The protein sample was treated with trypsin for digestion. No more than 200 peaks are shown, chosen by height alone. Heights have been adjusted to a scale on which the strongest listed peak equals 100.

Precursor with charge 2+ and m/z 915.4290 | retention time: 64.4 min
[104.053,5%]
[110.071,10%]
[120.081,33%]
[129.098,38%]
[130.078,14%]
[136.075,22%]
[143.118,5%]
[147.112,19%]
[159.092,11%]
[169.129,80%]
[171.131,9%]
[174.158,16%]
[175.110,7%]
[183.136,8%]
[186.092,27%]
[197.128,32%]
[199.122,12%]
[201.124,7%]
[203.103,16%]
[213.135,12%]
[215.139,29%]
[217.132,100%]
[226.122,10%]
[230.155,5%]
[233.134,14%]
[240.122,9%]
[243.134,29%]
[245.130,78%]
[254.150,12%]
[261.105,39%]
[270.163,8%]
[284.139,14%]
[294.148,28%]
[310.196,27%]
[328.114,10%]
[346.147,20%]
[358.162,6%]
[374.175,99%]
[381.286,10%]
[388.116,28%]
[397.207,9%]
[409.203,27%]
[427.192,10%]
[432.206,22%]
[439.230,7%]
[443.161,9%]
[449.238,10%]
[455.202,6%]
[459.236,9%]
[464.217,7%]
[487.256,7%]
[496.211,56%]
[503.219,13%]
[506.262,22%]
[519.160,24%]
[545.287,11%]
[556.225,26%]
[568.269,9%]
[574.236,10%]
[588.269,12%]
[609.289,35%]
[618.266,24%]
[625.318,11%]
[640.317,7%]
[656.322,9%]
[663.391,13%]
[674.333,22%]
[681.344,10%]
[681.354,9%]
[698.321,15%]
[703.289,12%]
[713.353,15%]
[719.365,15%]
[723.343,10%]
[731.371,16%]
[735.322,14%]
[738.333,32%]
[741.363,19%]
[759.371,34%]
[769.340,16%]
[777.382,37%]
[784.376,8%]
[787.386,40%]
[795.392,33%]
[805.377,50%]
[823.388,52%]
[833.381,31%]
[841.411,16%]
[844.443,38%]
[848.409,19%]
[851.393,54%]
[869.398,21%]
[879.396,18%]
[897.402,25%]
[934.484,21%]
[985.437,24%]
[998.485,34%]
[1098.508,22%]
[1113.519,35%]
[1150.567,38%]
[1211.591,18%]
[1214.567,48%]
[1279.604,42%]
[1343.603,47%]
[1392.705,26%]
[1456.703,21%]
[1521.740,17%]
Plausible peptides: {"LMEIETDFLEISDM[Oxidation]K": "99%"}
Modifications: oxidation on M14; Formula: C79H128N16O29S2; Monoisotopic mass: 1828.8475 Da; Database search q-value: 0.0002; Precursor neutral mass: 1828.843 Da; Residues whose order the peaks leave open: L1-M2, F8-L9, S12-D13
Fragment matches:
mz,ion
104.053,immonium M
120.081,immonium F
147.112,y1+
245.130,b2+
294.148,y2+
374.175,b3+
432.206,y4-CH4SO+
487.256,b4+
496.211,y4+
503.219,internal-MEIE
609.289,y5+
674.333,y6-CH4SO+
738.333,y6+
784.376,y13-H2O++
934.484,y8-CH4SO+
998.485,y8+
1113.519,y9+
1150.567,y10-CH4SO+
1214.567,y10+
1279.604,y11-CH4SO+
1343.603,y11+
1456.703,y12+
1521.740,y13-CH4SO+